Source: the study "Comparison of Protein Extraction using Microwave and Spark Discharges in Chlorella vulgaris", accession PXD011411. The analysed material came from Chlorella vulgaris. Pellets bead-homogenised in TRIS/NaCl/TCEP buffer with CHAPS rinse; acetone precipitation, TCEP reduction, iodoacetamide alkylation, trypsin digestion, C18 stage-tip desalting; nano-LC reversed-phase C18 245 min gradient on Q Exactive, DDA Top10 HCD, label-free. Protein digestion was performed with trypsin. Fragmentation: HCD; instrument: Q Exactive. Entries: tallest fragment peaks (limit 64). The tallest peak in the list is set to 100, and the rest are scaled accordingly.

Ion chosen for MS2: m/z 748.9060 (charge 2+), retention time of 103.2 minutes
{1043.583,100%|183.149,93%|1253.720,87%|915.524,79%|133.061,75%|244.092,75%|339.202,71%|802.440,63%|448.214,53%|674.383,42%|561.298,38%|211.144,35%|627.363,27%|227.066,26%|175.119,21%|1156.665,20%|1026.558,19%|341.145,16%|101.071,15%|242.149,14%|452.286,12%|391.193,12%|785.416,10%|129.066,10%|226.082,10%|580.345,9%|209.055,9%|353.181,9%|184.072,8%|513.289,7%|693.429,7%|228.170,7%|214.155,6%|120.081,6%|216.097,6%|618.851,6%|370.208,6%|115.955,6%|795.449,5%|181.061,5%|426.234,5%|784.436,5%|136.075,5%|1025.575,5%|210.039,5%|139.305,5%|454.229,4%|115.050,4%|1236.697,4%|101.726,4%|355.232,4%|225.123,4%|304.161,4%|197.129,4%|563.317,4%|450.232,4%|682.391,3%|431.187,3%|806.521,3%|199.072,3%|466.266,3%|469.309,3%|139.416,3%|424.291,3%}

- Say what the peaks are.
  175.119 = y(1) +R, 304.161 = y(2) +E, 391.193 = y(3) +S, 448.214 = y(4) +G, 561.298 = y(5) +L, 674.383 = y(6) +L, 802.440 = y(7) +Q, 915.524 = y(8) +L, 1043.583 = y(9) +Q, 1156.665 = y(10) +I, 1253.720 = y(11) +P, 627.363 = y(11)^2, 244.092 = b(2) +DQ, 341.145 = b(3) +P, 454.229 = b(4) +I, 431.187 = y(4)-NH3, 784.436 = y(7)-H2O, 785.416 = y(7)-NH3, 1025.575 = y(9)-H2O, 1026.558 = y(9)-NH3, 513.289 = y(9)-H2O^2, 1236.697 = y(11)-NH3, 618.851 = y(11)-NH3^2, 682.391 = y(12)-H2O^2, 226.082 = b(2)-H2O, 227.066 = b(2)-NH3, 216.097 = a(2), 426.234 = a(4), 183.149 = int PI-CO, 211.144 = int PI, 214.155 = int IQ-CO, 242.149 = int IQ, 339.202 = int QPI, 355.232 = int IQL, 370.208 = int QLQ, 452.286 = int PIQL, 580.345 = int PIQLQ, 693.429 = int PIQLQL, 101.071 = immonium Q

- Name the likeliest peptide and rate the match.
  {"DQPIQLQLLGSER": "99%"}

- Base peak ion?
  That's y(9) at m/z 1043.583, in other words the last 9 residues (QLQLLGSER), charge 1+.

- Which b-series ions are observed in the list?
  b2, b3 and b4.

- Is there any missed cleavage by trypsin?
  It has none.